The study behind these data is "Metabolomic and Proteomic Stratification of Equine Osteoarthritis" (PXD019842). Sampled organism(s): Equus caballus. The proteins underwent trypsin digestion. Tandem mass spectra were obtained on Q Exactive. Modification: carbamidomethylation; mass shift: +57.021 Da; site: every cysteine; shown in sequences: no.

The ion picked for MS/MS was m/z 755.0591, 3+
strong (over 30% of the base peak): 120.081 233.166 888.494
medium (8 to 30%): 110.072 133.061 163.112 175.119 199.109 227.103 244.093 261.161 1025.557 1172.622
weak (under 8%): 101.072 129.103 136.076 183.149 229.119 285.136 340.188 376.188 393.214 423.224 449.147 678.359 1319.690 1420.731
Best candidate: FLDQPEITFFHPIIQFDR (0.99)
Modifications: none | Elemental formula: C109H155N25O28 | Theoretical neutral mass: 2262.1473 Da | Precursor mass error: +3.6 ppm | Backbone bonds with an ion: 9 of 17 | From protein: Thyroxine-binding globulin (SERPINA7, F6ZRF6) | Taxon: Equus caballus | Observed mass: 2262.155 Da | Order taken from the database: F1-L2, Q4-I7, P12-I13, I14-D17
What each peak is:
- 120.081: imm. F
- 233.166: a_2+
- 888.494: y_7+
- 227.103: int. PE
- 110.072: imm. H
- 1025.557: y_8+
- 261.161: b_2+
- 175.119: y_1+
- 244.093: int. DQ
- 199.109: int. PE-CO
- 1172.622: y_9+
- 376.188: b_3+
- 1420.731: y_11+
- 101.072: imm. Q
- 285.136: int. FH
- 340.188: int. PEI
- 678.359: y_5+
- 229.119: int. LD
- 1319.690: y_10+